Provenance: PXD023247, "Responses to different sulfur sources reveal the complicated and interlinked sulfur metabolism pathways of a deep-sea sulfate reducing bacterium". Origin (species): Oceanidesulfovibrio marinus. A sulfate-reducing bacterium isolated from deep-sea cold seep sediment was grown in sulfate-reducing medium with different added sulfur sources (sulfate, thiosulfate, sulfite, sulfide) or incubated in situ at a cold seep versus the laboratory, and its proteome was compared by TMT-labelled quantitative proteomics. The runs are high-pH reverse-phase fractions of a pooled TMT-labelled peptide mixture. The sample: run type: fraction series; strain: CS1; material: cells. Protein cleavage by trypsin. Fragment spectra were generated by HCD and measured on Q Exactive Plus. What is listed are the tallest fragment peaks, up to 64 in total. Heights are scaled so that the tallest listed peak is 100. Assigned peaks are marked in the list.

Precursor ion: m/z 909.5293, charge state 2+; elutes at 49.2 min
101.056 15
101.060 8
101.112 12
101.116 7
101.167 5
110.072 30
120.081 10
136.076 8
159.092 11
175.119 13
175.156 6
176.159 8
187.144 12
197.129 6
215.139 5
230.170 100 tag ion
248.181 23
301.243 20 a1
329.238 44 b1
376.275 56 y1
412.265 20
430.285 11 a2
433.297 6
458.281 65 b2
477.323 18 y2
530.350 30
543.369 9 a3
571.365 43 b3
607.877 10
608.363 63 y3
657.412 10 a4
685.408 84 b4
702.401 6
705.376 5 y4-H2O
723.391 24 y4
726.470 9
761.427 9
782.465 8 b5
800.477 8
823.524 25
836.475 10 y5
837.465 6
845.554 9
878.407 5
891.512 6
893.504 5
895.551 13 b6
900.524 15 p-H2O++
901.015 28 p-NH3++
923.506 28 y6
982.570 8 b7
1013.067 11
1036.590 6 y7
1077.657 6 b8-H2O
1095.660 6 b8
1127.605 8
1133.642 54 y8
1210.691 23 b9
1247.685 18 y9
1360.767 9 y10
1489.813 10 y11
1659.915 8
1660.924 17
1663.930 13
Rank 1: [TMT6plex]-VELNPISIDMTK[TMT6plex]
P(correct): 0.99
Modifications: a TMT 6/10/11-plex tag on the N-terminus and a TMT 6/10/11-plex tag on K12
Molecular formula: C75[13C]8H142N16[15N]2O24S
Precursor mass error: +3.6 ppm
Explained intensity: 67%
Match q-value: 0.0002
Species: Oceanidesulfovibrio marinus
Residues whose order the peaks leave open: none